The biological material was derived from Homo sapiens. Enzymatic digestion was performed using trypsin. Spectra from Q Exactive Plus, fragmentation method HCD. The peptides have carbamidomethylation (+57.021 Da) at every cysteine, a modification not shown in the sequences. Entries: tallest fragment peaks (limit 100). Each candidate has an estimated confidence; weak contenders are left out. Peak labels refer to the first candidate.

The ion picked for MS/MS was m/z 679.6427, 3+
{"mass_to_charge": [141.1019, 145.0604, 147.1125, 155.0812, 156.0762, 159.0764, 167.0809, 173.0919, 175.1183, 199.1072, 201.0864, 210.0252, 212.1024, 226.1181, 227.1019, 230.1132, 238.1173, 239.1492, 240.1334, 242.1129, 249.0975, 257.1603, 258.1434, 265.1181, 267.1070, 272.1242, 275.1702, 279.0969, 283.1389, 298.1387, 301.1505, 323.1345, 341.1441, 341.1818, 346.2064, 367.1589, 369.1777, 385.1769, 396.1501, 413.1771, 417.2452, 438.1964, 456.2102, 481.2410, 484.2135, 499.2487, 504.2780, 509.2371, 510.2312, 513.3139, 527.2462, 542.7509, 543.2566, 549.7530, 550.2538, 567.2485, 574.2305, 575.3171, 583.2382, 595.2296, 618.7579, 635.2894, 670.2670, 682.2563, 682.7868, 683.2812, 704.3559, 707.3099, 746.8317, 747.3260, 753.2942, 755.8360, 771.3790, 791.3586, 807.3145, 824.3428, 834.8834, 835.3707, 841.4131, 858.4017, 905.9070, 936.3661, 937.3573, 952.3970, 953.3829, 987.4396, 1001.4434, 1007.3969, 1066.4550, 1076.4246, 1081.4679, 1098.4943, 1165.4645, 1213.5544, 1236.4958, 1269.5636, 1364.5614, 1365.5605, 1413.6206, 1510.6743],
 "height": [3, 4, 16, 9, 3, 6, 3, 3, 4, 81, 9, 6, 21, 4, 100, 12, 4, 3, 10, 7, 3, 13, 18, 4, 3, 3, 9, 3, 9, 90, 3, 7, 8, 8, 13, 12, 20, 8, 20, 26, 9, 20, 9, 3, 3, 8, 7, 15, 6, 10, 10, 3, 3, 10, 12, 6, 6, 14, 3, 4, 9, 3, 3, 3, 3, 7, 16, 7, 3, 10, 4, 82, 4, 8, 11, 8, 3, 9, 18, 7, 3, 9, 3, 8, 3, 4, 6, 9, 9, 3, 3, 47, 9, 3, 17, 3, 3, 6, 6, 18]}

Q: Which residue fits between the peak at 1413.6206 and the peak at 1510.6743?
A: Observed 97.0537, residue mass 97.0528, matched to proline (P).

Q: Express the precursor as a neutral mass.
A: Neutral mass: 2035.906 Da; formula: (m/z − 1.00728) × 3.

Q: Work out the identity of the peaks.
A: 147.1125: y1 +K; 275.1702: y2 +Q; 346.2064: y3 +A; 417.2452: y4 +A; 504.2780: y5 +S; 575.3171: y6 +A; 704.3559: y7 +E; 841.4131: y8 +H; 1001.4434: y9 +C; 1098.4943: y10 +P; 549.7530: y10(2+); 1269.5636: y12 +GN; 635.2894: y12(2+); 1413.6206: y14 +GS; 707.3099: y14(2+); 1510.6743: y15 +P; 755.8360: y15(2+); 791.3586: y16(2+) +A; 834.8834: y17(2+) +S; 905.9070: y19(2+) +AA; 227.1019: b2 +PE; 298.1387: b3 +A; 369.1777: b4 +A; 456.2102: b5 +S; 527.2462: b6 +A; 257.1603: y2-18; 258.1434: y2-17; 1081.4679: y10-17; 746.8317: y15-18(2+); 747.3260: y15-17(2+); 438.1964: b5-18; 509.2371: b6-18; 199.1072: a2; 341.1818: a4; 499.2487: a6; 145.0604: internal GS; 155.0812: internal PG; 159.0764: internal AS; 173.0919: internal EA-28; 201.0864: internal EA; 212.1024: internal NP; 226.1181: internal APG; 230.1132: internal AAS; 242.1129: internal PGS; 249.0975: internal HE-18; 267.1070: internal HE; 272.1242: internal EAA; 301.1505: internal AASA; 413.1771: internal PGSGN; 510.2312: internal PGSGNP; 595.2296: internal PCHEA; 682.2563: internal PCHEAS; 550.2538: y10(2+) 13C

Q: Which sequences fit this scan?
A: PEAASAPGSGNPCHEASAAQK (confident, 99%)

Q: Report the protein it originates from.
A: Dermcidin (DCD, P81605), residues 22 to 42.